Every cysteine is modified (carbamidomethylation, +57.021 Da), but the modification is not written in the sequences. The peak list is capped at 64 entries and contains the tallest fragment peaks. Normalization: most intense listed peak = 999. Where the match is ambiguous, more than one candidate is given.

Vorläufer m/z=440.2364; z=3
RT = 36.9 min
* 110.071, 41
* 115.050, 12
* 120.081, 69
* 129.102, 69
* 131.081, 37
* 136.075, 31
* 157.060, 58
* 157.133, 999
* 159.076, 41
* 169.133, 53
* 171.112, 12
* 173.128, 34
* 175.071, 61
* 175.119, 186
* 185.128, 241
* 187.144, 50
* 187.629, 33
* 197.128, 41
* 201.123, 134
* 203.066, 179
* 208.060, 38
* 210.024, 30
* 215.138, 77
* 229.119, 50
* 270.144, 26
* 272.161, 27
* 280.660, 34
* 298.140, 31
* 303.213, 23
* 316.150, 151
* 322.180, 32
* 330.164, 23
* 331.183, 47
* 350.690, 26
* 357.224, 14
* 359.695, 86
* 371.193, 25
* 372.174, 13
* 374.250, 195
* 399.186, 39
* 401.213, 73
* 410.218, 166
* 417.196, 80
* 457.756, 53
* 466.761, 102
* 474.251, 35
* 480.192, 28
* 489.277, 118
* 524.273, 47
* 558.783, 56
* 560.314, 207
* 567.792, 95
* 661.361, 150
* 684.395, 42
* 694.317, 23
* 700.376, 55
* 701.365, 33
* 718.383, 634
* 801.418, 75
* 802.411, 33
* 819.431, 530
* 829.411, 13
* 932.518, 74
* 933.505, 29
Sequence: ALSDLTGTADAKR
Estimated confidence: 0.99
Formula: C54H95N17O21 | Mass error: -1.1 ppm | Intensity explained: 88% | Backbone bonds with an ion: 11 of 12 | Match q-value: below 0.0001 | Protein's organism: Amycolatopsis mediterranei
Assignments: 131.081 = internal-TG-CO, 157.133 = a2, 159.076 = internal-TG, 173.128 = internal-LS-CO, 175.071 = internal-SD-CO, 175.119 = y1, 185.128 = b2, 187.144 = internal-LT-CO, 187.629 = y3 2+, 197.128 = internal-LT-H2O, 201.123 = internal-LS, 203.066 = internal-SD, 215.138 = internal-LT, 229.119 = internal-DL, 272.161 = b3, 280.660 = y5 2+, 298.140 = internal-LSD-H2O, 303.213 = y2, 316.150 = internal-LSD, 322.180 = y6-H2O 2+, 330.164 = internal-DLT, 331.183 = y6 2+, 350.690 = y7-H2O 2+, 357.224 = y3-NH3, 359.695 = y7 2+, 374.250 = y3, 401.213 = y8-H2O 2+, 410.218 = y8 2+, 417.196 = internal-SDLT, 457.756 = y9-H2O 2+, 466.761 = y9 2+, 489.277 = y4, 524.273 = y10 2+, 558.783 = y11-H2O 2+, 560.314 = y5, 567.792 = y11 2+, 661.361 = y6, 700.376 = y7-H2O, 718.383 = y7, 801.418 = y8-H2O, 802.411 = y8-NH3, 819.431 = y8, 932.518 = y9

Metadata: Taxon: Amycolatopsis mediterranei S699. Sample conditions: material: cells. The proteins underwent trypsin digestion. Source instrument: Q Exactive.